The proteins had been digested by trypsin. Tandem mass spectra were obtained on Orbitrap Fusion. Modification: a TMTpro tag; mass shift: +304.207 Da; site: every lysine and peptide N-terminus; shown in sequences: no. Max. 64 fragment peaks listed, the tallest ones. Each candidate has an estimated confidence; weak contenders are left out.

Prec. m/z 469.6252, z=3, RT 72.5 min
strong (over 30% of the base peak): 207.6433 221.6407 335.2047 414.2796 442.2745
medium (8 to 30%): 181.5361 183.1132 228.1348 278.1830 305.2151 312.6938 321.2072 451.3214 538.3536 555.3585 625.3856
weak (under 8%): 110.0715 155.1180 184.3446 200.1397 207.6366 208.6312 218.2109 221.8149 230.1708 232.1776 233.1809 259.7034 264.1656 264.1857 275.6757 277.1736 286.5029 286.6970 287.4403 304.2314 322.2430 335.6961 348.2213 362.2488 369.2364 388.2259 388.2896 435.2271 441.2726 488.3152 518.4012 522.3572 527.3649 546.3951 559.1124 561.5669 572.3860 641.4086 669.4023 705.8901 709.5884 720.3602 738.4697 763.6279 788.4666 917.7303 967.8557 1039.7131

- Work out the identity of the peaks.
  451.3214 -> y1 +K | 538.3536 -> y2 +S | 625.3856 -> y3 +S | 738.4697 -> y4 +L | 442.2745 -> b1 +H | 221.6407 -> b1²⁺ | 555.3585 -> b2 +L | 278.1830 -> b2²⁺ | 669.4023 -> b3 +N | 335.2047 -> b3²⁺ | 414.2796 -> a1 | 527.3649 -> a2 | 641.4086 -> a3 | 200.1397 -> LN-CO internal | 228.1348 -> LN internal | 110.0715 -> imm H | 305.2151 -> cleaved tag

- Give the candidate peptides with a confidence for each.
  {"HLNLSSK": 0.99}

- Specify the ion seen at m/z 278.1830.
  Ion b2²⁺ is the peak at m/z 278.1830: the first 2 residues (HL), charge 2+.

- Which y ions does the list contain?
  y1, y2, y3 and y4.

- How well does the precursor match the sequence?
  Error -0.1 ppm vs. calculated m/z 469.6252.